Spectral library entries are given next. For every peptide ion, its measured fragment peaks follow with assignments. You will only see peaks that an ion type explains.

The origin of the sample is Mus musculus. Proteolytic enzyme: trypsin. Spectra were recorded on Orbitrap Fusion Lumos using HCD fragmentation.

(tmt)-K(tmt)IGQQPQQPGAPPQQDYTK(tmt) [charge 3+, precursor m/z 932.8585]
155.082 <12> int(PG)
198.124 <14> int(QP-CO)
226.119 <42> int(QP)
230.170 <100> whole tag
323.172 <11> int(PPQ)
354.178 <23> int(QQP)
376.276 <29> y(1)
443.300 <20> b(4)^2
451.229 <12> int(PQQP)
477.323 <32> y(2)
497.265 <9> y(6)-H2O^2
507.330 <62> b(5)^2
554.796 <11> y(7)^2
559.434 <10> a(1)
587.430 <31> b(1)
603.323 <75> y(8)^2
619.885 <46> b(7)^2
640.388 <54> y(3)
672.518 <13> a(2)
683.915 <63> b(8)^2
700.513 <8> b(2)
755.415 <31> y(4)
757.534 <9> b(3)
857.602 <15> a(4)
883.472 <25> y(5)
885.594 <38> b(4)
985.658 <37> a(5)
1013.652 <71> b(5)
1108.586 <53> y(7)
1187.634 <9> y(8)-H2O
1205.638 <66> y(8)
1238.765 <17> b(7)
1366.823 <18> b(8)
1430.745 <20> y(11)
Assignment confidence: 99%

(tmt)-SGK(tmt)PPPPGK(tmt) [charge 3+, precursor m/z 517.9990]
230.170 <100> whole tag
265.679 <4> y(3)^2
314.205 <11> y(4)^2
317.202 <5> b(1)
362.732 <6> y(5)^2
366.245 <41> b(3)^2
374.226 <4> b(2)
376.276 <15> y(1)
411.259 <7> y(6)^2
414.771 <20> b(4)^2
433.298 <6> y(2)
463.298 <4> b(5)^2
530.351 <33> y(3)
627.404 <45> y(4)
703.489 <5> a(3)
724.457 <17> y(5)
731.483 <12> b(3)
821.510 <21> y(6)
Assignment confidence: 99%